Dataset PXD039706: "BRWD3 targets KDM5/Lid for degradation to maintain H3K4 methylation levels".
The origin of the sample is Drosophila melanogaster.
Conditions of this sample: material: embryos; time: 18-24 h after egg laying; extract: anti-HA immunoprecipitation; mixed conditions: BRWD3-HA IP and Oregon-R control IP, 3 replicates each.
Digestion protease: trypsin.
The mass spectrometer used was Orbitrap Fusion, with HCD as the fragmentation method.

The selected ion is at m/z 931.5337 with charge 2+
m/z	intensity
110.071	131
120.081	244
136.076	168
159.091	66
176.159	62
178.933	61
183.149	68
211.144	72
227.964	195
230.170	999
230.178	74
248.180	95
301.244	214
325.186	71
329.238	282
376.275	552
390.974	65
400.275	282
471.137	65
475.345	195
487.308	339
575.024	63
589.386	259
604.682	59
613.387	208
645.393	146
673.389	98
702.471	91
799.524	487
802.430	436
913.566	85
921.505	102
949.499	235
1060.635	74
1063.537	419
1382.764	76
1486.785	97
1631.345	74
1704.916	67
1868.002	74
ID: [TMT6plex]-VASWEFNPLNVK[TMT6plex], probability 99%
Calculated mass: 1861.0504 Da
Intensity explained: 79%
From protein: V-type proton ATPase catalytic subunit A isoform 2 (Vha68-2, Q27331)
Taxon: Drosophila melanogaster
Observed mass: 1861.053 Da
Residues the ladder does not order: none
Identified fragments:
120.08,imm F
159.09,imm W
183.15,internal PL-CO
211.14,internal PL
230.17,whole tag
301.24,a1
325.19,internal NPL
329.24,b1
376.28,y1
400.28,b2
475.35,y2
487.31,b3
589.39,y3
645.39,a4
673.39,b4
702.47,y4
799.52,y5
802.43,b5
913.57,y6
921.51,a6
949.50,b6
1060.64,y7
1063.54,b7
1486.79,b11